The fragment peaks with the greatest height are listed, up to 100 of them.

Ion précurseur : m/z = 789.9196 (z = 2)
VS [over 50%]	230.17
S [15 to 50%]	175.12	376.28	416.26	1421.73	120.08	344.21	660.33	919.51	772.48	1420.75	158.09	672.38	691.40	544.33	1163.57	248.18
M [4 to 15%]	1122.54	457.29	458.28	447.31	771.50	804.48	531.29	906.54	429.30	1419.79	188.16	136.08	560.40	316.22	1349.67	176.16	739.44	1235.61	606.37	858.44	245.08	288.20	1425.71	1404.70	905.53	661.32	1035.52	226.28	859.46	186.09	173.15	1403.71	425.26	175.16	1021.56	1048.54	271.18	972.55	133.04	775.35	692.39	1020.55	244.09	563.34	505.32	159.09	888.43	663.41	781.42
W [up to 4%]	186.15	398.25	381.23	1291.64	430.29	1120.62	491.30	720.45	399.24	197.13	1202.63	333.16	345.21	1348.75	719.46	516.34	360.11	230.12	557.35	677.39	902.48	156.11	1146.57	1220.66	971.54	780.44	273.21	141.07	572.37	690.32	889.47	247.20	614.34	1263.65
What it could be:
- [+229.1629]-NLSFLDEDQLR: 99%
Matched intensity: 53%; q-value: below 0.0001; Precursor neutral mass: 1577.825 Da; Residues the ladder does not order: none
Annotated peaks:
* 120.08 = imm F
* 158.09 = y1-NH3
* 175.12 = y1
* 230.17 = tag ion
* 244.09 = DQ internal
* 245.08 = DE internal
* 271.18 = y2-NH3
* 288.20 = y2
* 316.22 = a1
* 344.21 = b1
* 360.11 = DED internal
* 398.25 = y3-H2O
* 399.24 = y3-NH3
* 416.26 = y3
* 429.30 = a2
* 457.29 = b2
* 516.34 = a3
* 531.29 = y4
* 544.33 = b3
* 660.33 = y5
* 691.40 = b4
* 775.35 = y6
* 804.48 = b5
* 888.43 = y7
* 902.48 = b6-NH3
* 919.51 = b6
* 1020.55 = a7
* 1021.56 = a7 iso1
* 1035.52 = y8
* 1048.54 = b7
* 1122.54 = y9
* 1163.57 = b8
* 1235.61 = y10
* 1291.64 = b9
* 1404.70 = b10

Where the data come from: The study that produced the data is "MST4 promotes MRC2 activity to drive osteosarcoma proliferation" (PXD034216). The biological source of the sample is Homo sapiens. Sample details: strain: SaOS-2; material: osteosarcoma cells; tmt mix: MST4 overexpression and empty vector control, three replicates each. The protease used was trypsin. The mass spectrometer used was Orbitrap Fusion, with HCD as the fragmentation method.